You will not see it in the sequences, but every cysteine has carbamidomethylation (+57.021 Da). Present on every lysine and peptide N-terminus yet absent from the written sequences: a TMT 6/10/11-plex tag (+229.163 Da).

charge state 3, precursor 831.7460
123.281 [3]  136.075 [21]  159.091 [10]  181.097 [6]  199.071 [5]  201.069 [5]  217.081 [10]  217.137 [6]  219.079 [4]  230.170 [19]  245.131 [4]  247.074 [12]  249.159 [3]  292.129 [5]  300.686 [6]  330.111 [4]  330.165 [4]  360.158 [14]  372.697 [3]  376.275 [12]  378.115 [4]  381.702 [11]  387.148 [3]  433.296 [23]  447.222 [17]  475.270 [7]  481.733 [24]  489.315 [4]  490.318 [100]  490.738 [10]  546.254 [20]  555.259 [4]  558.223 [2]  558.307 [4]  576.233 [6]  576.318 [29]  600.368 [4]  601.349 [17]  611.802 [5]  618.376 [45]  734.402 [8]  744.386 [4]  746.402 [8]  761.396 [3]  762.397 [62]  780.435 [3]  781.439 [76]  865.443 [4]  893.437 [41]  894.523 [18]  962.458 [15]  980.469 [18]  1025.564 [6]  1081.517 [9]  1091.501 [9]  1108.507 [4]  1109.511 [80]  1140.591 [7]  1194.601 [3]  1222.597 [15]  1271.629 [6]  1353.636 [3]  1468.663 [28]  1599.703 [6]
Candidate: SGTTWMSEIMDMIYQGGK, very strong, 99%
Modifications: only the fixed ones | Calculated monoisotopic mass: 2492.2155 Da | Protein's organism: Mus musculus | Neutral mass: 2492.216 Da | Residues whose order the peaks leave open: S1-T3
Matched peaks:
376.28: y(1)
433.30: y(2)
490.32: y(3)
618.38: y(4)
781.44: y(5)
894.52: y(6)
1025.56: y(7)
1140.59: y(8)
1271.63: y(9)
475.27: b(3)
576.32: b(4)
762.40: b(5)
893.44: b(6)
980.47: b(7)
1109.51: b(8)
1222.60: b(9)
1353.64: b(10)
1468.66: b(11)
1599.70: b(12)
600.37: y(4)-H2O
601.35: y(4)-NH3
558.31: b(4)-H2O
744.39: b(5)-H2O
962.46: b(7)-H2O
1091.50: b(8)-H2O
734.40: a(5)
865.44: a(6)
1081.52: a(8)
1194.60: a(9)
199.07: int(SE-H2O)
201.07: int(MS-H2O)
217.08: int(SE)
217.14: int(IM-CO)
219.08: int(MS)
245.13: int(IM)
247.07: int(MD)
292.13: int(YQ)
330.17: int(SEI)
360.16: int(IMD)
378.12: int(MDM)
136.08: Imm-Y
159.09: Imm-W
230.17: intact tag

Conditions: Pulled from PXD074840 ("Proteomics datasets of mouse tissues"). Species sampled: Mus musculus. Recorded for this sample: strain: C57BL/6N; sex: male and female mixed in TMT set. The peptides come from proteins digested with trypsin. Data were collected with HCD fragmentation on Orbitrap Exploris 240.